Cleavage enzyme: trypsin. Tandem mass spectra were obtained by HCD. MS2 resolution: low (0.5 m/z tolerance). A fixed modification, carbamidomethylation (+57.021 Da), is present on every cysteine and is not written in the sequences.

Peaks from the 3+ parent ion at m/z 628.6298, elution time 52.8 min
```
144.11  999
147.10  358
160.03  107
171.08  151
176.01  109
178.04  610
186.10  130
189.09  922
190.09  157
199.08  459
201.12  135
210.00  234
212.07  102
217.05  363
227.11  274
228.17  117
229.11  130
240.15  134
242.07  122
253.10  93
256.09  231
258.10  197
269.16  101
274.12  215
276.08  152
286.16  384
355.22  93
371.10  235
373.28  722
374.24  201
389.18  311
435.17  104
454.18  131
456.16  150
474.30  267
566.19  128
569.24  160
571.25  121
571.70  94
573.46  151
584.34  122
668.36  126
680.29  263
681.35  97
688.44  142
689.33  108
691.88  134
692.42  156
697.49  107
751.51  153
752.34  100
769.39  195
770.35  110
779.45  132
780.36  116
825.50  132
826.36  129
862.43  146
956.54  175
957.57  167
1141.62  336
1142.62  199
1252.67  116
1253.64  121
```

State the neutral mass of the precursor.
1882.868 Da, which is the difference m/z − 1.00728 multiplied by 3.

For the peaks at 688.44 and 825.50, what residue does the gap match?
It works out to 137.06, which fits histidine (H) (residue mass 137.06).

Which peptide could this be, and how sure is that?
DTGDLLQGQMHDVTPEK
Certainty: near certain

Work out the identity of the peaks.
  189.09 a2
  373.28 y3
  199.08 b2-H2O
  217.05 b2
  147.10 y1
  1141.62 y10
  389.18 b4
  474.30 y4
  371.10 b4-H2O
  256.09 b3-H2O
  274.12 b3
  374.24 y3 13C
  1142.62 y10 13C
  956.54 y8
  276.08 y2
  573.46 y5
  688.44 y6
  691.88 y12²⁺
  825.50 y7
  571.25 y10²⁺
  355.22 y3-H2O

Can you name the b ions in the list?
b2, b3 and b4.

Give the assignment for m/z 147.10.
m/z 147.10 corresponds to y1, i.e. the last residue (K), charge 1+.

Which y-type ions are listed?
y1, y2, y3, y4, y5, y6, y7, y8, y10 and y12.